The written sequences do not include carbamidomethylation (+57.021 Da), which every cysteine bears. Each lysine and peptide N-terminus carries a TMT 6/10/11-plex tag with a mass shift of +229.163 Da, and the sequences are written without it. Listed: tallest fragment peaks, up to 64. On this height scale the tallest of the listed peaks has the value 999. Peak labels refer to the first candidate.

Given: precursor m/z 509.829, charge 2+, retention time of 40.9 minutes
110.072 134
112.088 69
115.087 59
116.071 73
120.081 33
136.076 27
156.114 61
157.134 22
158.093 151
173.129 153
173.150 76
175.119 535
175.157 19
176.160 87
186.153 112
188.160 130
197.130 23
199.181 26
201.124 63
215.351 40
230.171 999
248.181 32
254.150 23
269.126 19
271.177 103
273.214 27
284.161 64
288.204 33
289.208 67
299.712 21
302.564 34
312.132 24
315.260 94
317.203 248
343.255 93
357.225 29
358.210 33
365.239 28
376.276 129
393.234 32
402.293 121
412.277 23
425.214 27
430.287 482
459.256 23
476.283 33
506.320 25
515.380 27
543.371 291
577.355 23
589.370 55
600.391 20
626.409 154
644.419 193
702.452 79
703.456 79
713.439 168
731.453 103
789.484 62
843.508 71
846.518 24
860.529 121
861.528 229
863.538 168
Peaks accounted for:
Imm-R-NH3 112.088
y1-NH3 158.093
internal SI-CO 173.129
y1 175.119
internal SI 201.124
cleaved tag 230.171
y2-NH3 271.177
y2 288.204
a1 289.208
b1 317.203
y3-H2O 357.225
y3-NH3 358.210
a2 402.293
b2-H2O 412.277
b2 430.287
y4-NH3 459.256
y4 476.283
a3 515.380
b3 543.371
y5 589.370
b4-H2O 626.409
b4 644.419
y6 702.452
a5 703.456
b5-H2O 713.439
b5 731.453
Candidates:
1. SLITSIR (confidence 98%)
Elemental formula: C42[13C]4H84N11[15N]O13; Matched intensity: 65%; Cleavages seen: 6 of 6; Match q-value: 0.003

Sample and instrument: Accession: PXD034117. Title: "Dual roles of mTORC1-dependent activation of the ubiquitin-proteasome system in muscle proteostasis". This one is from Mus musculus. Experimental condition: material: skeletal muscle. Digestion was done with trypsin. The instrument in this experiment was Q Exactive HF.